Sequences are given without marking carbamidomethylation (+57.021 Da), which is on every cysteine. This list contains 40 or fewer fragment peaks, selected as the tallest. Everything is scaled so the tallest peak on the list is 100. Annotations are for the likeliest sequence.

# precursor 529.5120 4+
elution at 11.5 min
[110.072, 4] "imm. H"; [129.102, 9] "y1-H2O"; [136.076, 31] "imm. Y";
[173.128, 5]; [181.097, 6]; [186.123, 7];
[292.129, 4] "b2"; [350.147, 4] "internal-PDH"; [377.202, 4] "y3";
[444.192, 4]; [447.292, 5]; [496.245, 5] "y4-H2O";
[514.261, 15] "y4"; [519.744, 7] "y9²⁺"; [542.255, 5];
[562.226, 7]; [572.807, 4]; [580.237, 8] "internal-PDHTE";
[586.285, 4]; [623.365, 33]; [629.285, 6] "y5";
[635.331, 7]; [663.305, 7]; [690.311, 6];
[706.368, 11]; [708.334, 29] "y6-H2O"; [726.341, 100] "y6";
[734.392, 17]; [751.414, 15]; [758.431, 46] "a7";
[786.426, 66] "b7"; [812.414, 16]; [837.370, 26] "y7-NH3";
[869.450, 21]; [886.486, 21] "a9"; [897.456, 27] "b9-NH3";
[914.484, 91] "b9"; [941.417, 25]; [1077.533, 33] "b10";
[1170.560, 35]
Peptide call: YQGIRPAAGYPSQPDHTEK - 99%
Elemental formula: C93H139N27O30
Precursor error: +0.4 ppm
Matched intensity: 69%
Backbone bonds with an ion: 8 of 18
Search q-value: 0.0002

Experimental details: The analysed material came from Polytomella sp. SAG 198.80. Experimental condition: strain: SAG 198.80; material: cells; medium: HBP medium with butyrate (1 gC/L); time: exponential growth phase. Proteins were cut into peptides with trypsin. Instrument used: Q Exactive HF.